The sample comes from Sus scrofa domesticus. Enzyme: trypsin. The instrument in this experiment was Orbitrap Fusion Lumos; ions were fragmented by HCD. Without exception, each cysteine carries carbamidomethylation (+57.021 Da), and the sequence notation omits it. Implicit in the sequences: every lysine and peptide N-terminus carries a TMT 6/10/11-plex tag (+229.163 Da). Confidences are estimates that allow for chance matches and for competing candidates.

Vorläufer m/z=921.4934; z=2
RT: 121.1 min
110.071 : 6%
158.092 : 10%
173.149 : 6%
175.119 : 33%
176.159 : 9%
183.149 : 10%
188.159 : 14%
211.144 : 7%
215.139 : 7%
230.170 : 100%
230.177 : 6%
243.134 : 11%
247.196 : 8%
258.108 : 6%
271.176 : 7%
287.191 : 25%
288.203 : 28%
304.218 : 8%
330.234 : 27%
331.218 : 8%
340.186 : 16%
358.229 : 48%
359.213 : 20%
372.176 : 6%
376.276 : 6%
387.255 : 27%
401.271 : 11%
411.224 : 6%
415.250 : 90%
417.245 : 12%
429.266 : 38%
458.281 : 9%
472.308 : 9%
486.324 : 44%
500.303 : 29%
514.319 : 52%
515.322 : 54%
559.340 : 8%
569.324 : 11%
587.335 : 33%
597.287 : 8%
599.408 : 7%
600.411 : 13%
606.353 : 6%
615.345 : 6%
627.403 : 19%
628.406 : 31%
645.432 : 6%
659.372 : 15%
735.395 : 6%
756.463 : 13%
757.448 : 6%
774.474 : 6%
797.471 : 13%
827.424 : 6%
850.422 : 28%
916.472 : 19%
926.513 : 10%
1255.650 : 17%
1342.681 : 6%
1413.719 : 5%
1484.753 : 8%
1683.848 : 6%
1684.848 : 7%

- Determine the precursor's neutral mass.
  1840.972 Da, calculated as (m/z − 1.00728) × 2.

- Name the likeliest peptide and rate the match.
  QAASPLEAGELEELR (0.99)

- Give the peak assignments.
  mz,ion
158.092,y1-NH3
175.119,y1
230.170,tag ion
258.108,internal EAG
271.176,y2-NH3
288.203,y2
330.234,a1
340.186,internal PLE
358.229,b1
372.176,internal ELE
401.271,a2
411.224,internal PLEA
417.245,y3
429.266,b2
472.308,a3
500.303,b3
559.340,a4
569.324,b4-H2O
587.335,b4
597.287,internal PLEAGE
659.372,y5
797.471,b6
827.424,y7-H2O
916.472,y8
926.513,b7
1255.650,y11
1342.681,y12
1413.719,y13
1484.753,y14

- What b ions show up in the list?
  b1, b2, b3, b4, b6 and b7.

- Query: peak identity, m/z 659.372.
  The peak at m/z 659.372 is the ion y5, which here means the last 5 residues (LEELR), charge 1+.

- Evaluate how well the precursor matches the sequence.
  -0.6 ppm, based on a calculated m/z of 921.4939.